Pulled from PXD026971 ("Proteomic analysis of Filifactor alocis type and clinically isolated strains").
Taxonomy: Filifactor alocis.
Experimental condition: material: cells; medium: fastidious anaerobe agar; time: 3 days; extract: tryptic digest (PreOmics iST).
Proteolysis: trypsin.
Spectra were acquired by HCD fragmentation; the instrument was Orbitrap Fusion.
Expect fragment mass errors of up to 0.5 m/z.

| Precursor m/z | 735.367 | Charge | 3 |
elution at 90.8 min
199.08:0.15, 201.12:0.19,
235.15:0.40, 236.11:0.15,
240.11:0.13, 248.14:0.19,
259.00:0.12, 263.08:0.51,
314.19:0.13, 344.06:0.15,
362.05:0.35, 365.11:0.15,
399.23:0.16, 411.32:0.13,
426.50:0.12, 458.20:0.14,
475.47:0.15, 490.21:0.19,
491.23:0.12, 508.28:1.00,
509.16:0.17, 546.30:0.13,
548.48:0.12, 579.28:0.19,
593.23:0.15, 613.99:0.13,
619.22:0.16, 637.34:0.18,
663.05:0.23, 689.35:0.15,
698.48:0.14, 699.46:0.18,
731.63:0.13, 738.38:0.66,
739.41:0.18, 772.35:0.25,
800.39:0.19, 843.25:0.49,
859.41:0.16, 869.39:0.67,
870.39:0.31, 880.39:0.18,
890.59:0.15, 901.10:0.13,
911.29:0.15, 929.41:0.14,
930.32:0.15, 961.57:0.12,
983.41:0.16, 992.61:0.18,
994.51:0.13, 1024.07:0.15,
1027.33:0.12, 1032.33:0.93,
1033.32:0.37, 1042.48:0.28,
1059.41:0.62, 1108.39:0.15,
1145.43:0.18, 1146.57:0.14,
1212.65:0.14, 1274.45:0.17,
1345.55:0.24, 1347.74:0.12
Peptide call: VYVVDSPVAELYMTEPYTK - 0.99
Monoisotopic mass: 2203.0759 Da
Explained intensity: 56%
Bonds covered: 12 of 18
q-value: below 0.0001
Taxon: Filifactor alocis
Neutral mass: 2203.079 Da
Annotated peaks:
199.08:0.15 [?], 201.12:0.19 [?],
235.15:0.40 [a2], 236.11:0.15 [?],
240.11:0.13 [?], 248.14:0.19 [y2],
259.00:0.12 [?], 263.08:0.51 [b2],
314.19:0.13 [?], 344.06:0.15 [b3-H2O],
362.05:0.35 [b3], 365.11:0.15 [?],
399.23:0.16 [?], 411.32:0.13 [y3],
426.50:0.12 [?], 458.20:0.14 [?],
475.47:0.15 [?], 490.21:0.19 [y4-H2O],
491.23:0.12 [?], 508.28:1.00 [y4],
509.16:0.17 [y4 isotope], 546.30:0.13 [?],
548.48:0.12 [?], 579.28:0.19 [?],
593.23:0.15 [?], 613.99:0.13 [?],
619.22:0.16 [y5-H2O], 637.34:0.18 [y5],
663.05:0.23 [?], 689.35:0.15 [?],
698.48:0.14 [?], 699.46:0.18 [?],
731.63:0.13 [?], 738.38:0.66 [y6],
739.41:0.18 [y6 isotope], 772.35:0.25 [?],
800.39:0.19 [?], 843.25:0.49 [?],
859.41:0.16 [b8], 869.39:0.67 [y7],
870.39:0.31 [y7 isotope], 880.39:0.18 [?],
890.59:0.15 [?], 901.10:0.13 [?],
911.29:0.15 [?], 929.41:0.14 [?],
930.32:0.15 [b9], 961.57:0.12 [?],
983.41:0.16 [?], 992.61:0.18 [?],
994.51:0.13 [?], 1024.07:0.15 [?],
1027.33:0.12 [?], 1032.33:0.93 [y8],
1033.32:0.37 [y8 isotope], 1042.48:0.28 [?],
1059.41:0.62 [b10], 1108.39:0.15 [?],
1145.43:0.18 [y9], 1146.57:0.14 [y9 isotope],
1212.65:0.14 [?], 1274.45:0.17 [y10],
1345.55:0.24 [y11], 1347.74:0.12 [?]